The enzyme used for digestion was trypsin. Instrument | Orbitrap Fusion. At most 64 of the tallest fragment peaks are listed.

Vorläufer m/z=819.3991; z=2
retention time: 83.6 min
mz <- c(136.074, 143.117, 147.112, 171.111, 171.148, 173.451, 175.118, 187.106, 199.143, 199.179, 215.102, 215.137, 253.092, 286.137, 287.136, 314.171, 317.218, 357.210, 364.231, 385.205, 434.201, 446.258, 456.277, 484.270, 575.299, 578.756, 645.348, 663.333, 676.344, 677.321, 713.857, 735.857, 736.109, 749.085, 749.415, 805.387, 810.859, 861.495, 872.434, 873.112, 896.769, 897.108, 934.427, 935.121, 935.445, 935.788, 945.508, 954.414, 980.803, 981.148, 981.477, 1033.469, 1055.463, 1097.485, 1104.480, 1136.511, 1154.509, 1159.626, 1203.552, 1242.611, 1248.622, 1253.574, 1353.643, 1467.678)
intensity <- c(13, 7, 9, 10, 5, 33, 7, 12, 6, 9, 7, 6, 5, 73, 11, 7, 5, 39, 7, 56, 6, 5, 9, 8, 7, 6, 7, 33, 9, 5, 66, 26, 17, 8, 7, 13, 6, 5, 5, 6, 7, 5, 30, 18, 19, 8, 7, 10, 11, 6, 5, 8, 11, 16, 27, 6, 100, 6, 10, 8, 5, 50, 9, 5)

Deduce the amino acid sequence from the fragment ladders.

The precursor's neutral mass is 1636.784 Da, given m/z 819.3991 and charge 2+.

With water plus a proton (19.018) as the starting point, the y ladder from the C-terminus reads:
y1 147.112: +128.094 = K
y3 317.218: +170.106 = a gap that may be A + V, or G + L/I (this step gives no order)
y4 446.258: +129.040 = E
y5 575.299: +129.041 = E
y6 676.344: +101.045 = T
y7 805.387: +129.043 = E
y8 934.427: +129.040 = E
y9 1097.485: +163.058 = Y
y10 1154.509: +57.024 = G
y11 1253.574: +99.065 = V
y13 1467.678: +214.104 = a gap that may be D + V (this step gives no order)
Whole peptide (MH+) minus the last y ion: 170.11 = a gap that may be A + V, or G + L/I (this step gives no order)

With a proton (1.007) as the starting point, the b ladder from the N-terminus reads:
b2 171.111: +170.104 = a gap that may be A + V, or G + L/I (this step gives no order)
b3 286.137: +115.026 = D
b4 385.205: +99.068 = V
b5 484.270: +99.065 = V

What the steps support is [gap 170.104]DVVGYEETEE[gap 170.106]K; they leave the rest open.

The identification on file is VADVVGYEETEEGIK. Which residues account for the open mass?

Gap 170.104 -> VA (170.106)
Gap 170.106 -> GI (170.106)
The whole peptide comes to 1636.783 Da, against 1636.784 measured.

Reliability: very high
Identified fragments:
- y10, 1154.509
- b3, 286.137
- b4, 385.205
- y11, 1253.574
- a4, 357.210
- y8, 934.427
- y9, 1097.485
- y7, 805.387
- imm. Y, 136.074
- internal DV-CO, 187.106
- b2, 171.111
- y6, 676.344
- y1, 147.112
- a5, 456.277
- b5, 484.270
- internal DV, 215.102
- y5, 575.299
- a2, 143.117
- internal DVV, 314.171
- y10-H2O, 1136.511
- internal VV, 199.143
- y13, 1467.678
- y4, 446.258
- internal VV-CO, 171.148
- y3, 317.218